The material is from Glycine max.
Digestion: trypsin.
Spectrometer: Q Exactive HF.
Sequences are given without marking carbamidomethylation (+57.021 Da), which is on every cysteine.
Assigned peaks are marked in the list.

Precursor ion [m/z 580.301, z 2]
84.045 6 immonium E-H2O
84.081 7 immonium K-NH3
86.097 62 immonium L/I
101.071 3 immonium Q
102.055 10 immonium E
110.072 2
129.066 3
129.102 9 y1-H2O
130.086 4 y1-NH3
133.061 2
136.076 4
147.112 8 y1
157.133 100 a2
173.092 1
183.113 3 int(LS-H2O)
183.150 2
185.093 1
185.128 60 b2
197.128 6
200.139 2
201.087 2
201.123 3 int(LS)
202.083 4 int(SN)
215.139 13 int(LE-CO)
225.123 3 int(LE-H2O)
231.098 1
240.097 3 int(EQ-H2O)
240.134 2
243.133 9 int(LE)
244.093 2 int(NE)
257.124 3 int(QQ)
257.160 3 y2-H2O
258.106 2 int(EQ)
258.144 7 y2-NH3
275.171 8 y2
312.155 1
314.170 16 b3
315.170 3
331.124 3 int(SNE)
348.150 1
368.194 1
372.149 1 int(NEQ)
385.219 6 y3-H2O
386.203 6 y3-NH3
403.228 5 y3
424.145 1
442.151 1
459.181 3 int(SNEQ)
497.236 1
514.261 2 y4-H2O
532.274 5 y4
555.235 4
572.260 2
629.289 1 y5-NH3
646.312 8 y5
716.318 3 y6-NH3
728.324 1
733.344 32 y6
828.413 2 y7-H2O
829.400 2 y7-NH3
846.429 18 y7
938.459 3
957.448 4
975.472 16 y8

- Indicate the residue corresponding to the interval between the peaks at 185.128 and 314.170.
  Gap: 129.042 | Match: glutamate (E) | Residue mass: 129.043

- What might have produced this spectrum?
  ALELSNEQQK (secure, 99%)

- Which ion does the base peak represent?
  The peak at m/z 157.133 is a2: the first 2 residues (AL), charge 1+, minus CO.

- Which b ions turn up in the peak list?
  b2 and b3.